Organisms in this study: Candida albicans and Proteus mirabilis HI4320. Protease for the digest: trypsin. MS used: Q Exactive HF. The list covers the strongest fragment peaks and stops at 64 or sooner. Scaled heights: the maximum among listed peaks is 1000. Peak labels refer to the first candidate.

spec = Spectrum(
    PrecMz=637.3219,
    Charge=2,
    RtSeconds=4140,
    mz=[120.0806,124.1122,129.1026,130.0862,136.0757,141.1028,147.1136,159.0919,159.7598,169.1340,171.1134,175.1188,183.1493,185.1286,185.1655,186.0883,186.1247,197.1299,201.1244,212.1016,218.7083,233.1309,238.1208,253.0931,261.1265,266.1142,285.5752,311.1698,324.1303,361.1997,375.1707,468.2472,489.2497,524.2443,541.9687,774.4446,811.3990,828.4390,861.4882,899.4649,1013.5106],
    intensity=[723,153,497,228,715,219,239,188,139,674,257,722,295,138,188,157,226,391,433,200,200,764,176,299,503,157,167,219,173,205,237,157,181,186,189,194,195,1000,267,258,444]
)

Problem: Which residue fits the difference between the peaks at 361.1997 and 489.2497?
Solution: With a residue mass of 128.0586, glutamine (Q) matches the gap of 128.0500.

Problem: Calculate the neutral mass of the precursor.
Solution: M = (m/z − 1.00728) × 2 = 1272.629 Da.

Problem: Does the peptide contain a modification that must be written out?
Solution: Yes. Mods: oxidation on M1.

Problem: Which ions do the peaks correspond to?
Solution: 175.1188 (y1 +R); 361.1997 (y2 +W); 489.2497 (y3 +Q); 828.4390 (y6 +PLE); 899.4649 (y7 +A); 1013.5106 (y8 +N); 261.1265 (b2 +M[Oxidation]L); 375.1707 (b3 +N); 811.3990 (y6-NH3); 197.1299 (b2-CH4SO); 311.1698 (b3-CH4SO); 233.1309 (a2); 468.2472 (PLEQ internal); 159.0919 (imm. W)

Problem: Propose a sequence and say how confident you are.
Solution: M[Oxidation]LNAPLEQWR [confident, 99%]

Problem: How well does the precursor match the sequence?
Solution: Theoretical m/z 637.3215; mass error +0.6 ppm.